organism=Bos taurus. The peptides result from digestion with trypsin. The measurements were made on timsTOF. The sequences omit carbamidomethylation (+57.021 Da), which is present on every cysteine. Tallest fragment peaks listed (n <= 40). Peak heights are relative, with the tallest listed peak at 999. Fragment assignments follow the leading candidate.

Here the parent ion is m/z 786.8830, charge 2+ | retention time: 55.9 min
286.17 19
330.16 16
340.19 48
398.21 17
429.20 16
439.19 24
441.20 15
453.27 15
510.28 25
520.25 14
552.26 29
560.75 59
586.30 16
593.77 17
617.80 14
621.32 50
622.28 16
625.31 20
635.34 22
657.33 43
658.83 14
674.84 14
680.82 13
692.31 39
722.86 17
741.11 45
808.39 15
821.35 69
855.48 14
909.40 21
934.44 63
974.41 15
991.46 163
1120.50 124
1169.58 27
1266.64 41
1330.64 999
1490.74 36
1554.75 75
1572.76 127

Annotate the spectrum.
398.21 (y4), 692.31 (y6 +FM(+15.99)), 821.35 (y7 +E), 934.44 (y8 +L), 991.46 (y9 +G), 1120.50 (y10 +E), 560.75 (y10²⁺), 1330.64 (y12 +PI), 340.19 (b3 +EIP), 453.27 (b4 +I), 1266.64 (y12-CH4SO), 621.32 (b6-H2O), 1572.76 (parent), 429.20 (int. EGLE)

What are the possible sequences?
EIPIEGLEFM(+15.99)GHGK
Reliability: very high
Other contenders: none close

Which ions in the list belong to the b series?
b3 and b4.